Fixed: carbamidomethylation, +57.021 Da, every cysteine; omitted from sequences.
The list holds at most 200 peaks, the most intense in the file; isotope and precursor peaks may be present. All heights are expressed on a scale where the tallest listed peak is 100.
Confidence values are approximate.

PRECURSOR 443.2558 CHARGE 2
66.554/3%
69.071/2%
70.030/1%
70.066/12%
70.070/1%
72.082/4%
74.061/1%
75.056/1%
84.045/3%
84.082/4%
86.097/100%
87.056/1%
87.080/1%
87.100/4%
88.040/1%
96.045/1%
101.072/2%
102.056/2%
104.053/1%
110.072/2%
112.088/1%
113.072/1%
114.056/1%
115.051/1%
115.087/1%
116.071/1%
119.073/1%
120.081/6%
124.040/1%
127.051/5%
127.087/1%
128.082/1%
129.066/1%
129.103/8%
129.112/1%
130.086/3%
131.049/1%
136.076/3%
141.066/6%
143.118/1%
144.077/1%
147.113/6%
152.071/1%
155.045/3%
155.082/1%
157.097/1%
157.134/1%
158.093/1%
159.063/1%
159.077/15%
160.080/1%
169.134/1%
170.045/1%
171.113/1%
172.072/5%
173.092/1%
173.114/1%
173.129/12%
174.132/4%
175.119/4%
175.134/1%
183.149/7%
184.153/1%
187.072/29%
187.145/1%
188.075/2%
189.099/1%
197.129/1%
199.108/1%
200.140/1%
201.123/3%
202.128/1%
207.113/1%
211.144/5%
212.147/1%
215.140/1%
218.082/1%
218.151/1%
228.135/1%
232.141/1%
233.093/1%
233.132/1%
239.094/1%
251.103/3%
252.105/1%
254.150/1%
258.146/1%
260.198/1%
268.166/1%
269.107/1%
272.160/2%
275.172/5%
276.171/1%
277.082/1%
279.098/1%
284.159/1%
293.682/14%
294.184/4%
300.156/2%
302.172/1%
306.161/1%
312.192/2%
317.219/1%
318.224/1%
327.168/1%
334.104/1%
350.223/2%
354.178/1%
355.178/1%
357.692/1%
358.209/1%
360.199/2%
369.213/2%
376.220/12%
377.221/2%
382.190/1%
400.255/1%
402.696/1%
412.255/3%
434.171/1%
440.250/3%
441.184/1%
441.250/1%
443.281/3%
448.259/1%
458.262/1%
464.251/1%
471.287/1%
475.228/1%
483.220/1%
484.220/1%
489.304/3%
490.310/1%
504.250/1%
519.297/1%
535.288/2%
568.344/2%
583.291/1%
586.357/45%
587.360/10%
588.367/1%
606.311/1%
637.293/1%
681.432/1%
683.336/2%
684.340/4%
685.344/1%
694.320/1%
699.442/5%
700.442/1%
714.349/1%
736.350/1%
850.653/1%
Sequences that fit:
  GEIPITGAK | very high, 99%
Modified residues: none; Chemical formula: C39H68N10O13; Calculated monoisotopic mass: 884.4967 Da; Error: +0.4 ppm; Explained intensity: 72%; Cleavages seen: 7 of 8; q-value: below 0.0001; From protein: UDP-N-acetylglucosamine 1-carboxyvinyltransferase (murA, A1B3F9); Observed mass: 884.497 Da; Order not fixed by the main ion series: G1-E2
Peaks accounted for: y1 (147.113), y2 (218.151), y3 (275.172), y4 (376.220), y5 (489.304), y6 (586.357), y6^2+ (293.682), y7 (699.442), y7^2+ (350.223), b2 (187.072), b3 (300.156), y1-H2O (129.103), y1-NH3 (130.086), y2-H2O (200.140), y2-NH3 (201.123), y3-NH3 (258.146), y4-H2O (358.209), y6-H2O (568.344), y7-H2O (681.432), a2 (159.077), a3 (272.160), int GA-CO (101.072), int GA (129.066), int IP-CO (183.149), int IT-CO (187.145), int IT-H2O (197.129), int IP (211.144), int IT (215.140), int PIT-H2O (294.184), int PIT (312.192), int PITG (369.213), int PITGA (440.250), Imm-P (70.066), Imm-T (74.061), Imm-E-H2O (84.045), Imm-K-NH3 (84.082), Imm-L/I (86.097), Imm-E (102.056), Imm-L/I M+1 (87.100), a2 M+1 (160.080), int IP-CO M+1 (184.153), b2 M+1 (188.075), y2-NH3 M+1 (202.128), int IP M+1 (212.147), y4 M+1 (377.221), int PITGA M+1 (441.250), y5 M+1 (490.310), y6 M+1 (587.360), y6 M+2 (588.367), y7 M+1 (700.442)

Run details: The sample material stems from Paracoccus denitrificans PD1222. Experimental condition: strain: PD1222; material: cells; time: mid-exponential phase; extract: SDS lysate, tryptic peptides (SP3). Digestion was done with trypsin. Instrument | Q Exactive.